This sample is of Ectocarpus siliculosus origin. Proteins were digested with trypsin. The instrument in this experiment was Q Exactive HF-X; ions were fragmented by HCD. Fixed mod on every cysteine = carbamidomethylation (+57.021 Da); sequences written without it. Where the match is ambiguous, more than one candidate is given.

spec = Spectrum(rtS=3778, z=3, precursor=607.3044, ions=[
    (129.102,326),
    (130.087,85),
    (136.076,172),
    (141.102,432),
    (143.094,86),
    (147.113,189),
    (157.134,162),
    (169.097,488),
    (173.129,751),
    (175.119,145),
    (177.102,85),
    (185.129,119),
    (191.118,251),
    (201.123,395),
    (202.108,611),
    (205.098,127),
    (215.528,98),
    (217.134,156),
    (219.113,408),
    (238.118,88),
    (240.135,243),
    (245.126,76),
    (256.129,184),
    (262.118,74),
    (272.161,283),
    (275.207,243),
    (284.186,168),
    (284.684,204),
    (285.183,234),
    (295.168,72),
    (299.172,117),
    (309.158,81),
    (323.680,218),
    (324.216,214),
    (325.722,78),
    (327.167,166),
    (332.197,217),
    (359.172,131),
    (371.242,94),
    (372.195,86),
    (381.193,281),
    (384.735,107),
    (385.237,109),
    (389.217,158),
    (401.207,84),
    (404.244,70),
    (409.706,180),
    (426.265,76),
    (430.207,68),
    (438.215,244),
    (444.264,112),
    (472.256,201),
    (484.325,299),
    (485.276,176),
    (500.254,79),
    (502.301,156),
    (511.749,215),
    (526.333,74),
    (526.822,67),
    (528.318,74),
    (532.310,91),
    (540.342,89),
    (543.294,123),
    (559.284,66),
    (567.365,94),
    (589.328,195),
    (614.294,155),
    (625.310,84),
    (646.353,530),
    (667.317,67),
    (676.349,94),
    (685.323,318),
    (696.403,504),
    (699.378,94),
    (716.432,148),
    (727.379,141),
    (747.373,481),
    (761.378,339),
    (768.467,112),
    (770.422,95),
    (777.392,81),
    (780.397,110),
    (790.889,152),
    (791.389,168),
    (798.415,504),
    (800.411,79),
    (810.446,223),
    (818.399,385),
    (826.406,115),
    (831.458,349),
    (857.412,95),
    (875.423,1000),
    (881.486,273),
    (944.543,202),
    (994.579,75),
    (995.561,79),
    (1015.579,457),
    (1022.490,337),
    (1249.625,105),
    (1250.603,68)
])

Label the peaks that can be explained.
129.10: y1-H2O; 130.09: y1-NH3; 141.10: a2; 147.11: y1; 169.10: b2; 177.10: internal FG-CO; 205.10: internal FG; 238.12: internal PAS-H2O; 240.14: b3; 256.13: internal PAS; 262.12: internal FGG; 275.21: y2; 295.17: y6++; 299.17: a4; 309.16: b4-H2O; 323.68: y7++; 327.17: b4; 359.17: internal PFGG; 381.19: y8++; 409.71: y9++; 438.22: y10++; 472.26: internal PFGGL; 500.25: internal PASPF; 511.75: y11++; 532.31: y5; 559.28: y12-H2O++; 589.33: y6; 625.31: y14++; 646.35: y7; 667.32: b8-H2O; 747.37: y16++; 761.38: y8; 770.42: a9; 780.40: b9-H2O; 790.89: y17++; 791.39: y17++ 13C; 798.42: b9; 818.40: y9; 826.41: y18++; 857.41: y10-H2O; 875.42: y10; 1022.49: y11; 1249.63: y14

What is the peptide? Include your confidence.
APASPFGGLFGGN[Deamidated]GGGAEKK [99%]

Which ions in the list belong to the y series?
y1, y2, y5, y6, y7, y8, y9, y10, y11, y14, y16, y17 and y18.

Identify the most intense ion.
At m/z 875.423 the ion is y10, which denotes the last 10 residues (GGNGGGAEKK), charge 1+.